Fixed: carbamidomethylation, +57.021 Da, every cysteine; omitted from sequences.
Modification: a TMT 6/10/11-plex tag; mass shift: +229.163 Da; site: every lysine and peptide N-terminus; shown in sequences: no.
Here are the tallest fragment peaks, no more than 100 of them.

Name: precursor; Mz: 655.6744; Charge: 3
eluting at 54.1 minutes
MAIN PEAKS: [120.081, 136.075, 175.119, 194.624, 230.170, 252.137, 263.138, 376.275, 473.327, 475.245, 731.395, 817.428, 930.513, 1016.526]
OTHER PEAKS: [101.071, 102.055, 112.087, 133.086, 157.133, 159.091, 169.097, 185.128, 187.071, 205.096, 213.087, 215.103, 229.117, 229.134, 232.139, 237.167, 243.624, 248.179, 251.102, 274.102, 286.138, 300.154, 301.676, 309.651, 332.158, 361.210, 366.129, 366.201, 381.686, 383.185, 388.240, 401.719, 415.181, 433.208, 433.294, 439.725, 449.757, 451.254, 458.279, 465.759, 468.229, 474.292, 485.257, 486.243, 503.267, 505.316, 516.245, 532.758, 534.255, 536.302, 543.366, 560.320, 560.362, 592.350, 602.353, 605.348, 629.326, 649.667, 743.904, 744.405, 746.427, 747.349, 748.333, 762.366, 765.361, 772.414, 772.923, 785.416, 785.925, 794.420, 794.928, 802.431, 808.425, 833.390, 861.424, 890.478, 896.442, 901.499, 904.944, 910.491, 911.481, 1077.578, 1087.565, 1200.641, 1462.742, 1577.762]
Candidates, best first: {"MLQEAVDALFDN[+0.9840]GRR": "99%"}
Chemical formula: C81[13C]4H138N23[15N]O27S
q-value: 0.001
From protein: DNA-directed RNA polymerase subunit beta' (rpoC, A0A6P1ZI03)
Location: 304-318
Species: Oceanidesulfovibrio marinus
Residues whose order the peaks leave open: G13-R14
Ion assignments: imm. Q 101.07 | imm. E 102.06 | imm. R-NH3 112.09 | imm. F 120.08 | internal AL-CO 157.13 | y_1 175.12 | internal AL 185.13 | internal DA 187.07 | y_3++ 194.62 | internal VD 215.10 | tag ion 230.17 | y_4-NH3++ 243.62 | y_4++ 252.14 | internal AVD 286.14 | internal EAV 300.15 | y_5++ 309.65 | b_1 361.21 | y_6++ 383.19 | y_3 388.24 | internal EAVD 415.18 | y_7++ 439.73 | b_2 474.29 | y_8++ 475.25 | y_4-H2O 485.26 | y_4-NH3 486.24 | y_4 503.27 | y_9++ 532.76 | b_3 602.35 | precursor-H2O+++ 649.67 | b_4 731.40 | y_6-H2O 747.35 | y_6-NH3 748.33 | y_6 765.36 | b_5 802.43 | y_7-NH3 861.42 | b_6 901.50 | b_7 1016.53 | b_8 1087.57 | b_9 1200.64 | b_11 1462.74 | b_12 1577.76

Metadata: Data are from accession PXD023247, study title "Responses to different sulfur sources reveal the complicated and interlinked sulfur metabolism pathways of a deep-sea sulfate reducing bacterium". Species: Oceanidesulfovibrio marinus. Recorded for this sample: run type: fraction series; strain: CS1; material: cells. Peptides were generated by digestion with trypsin. Fragmentation: HCD; instrument: Q Exactive Plus.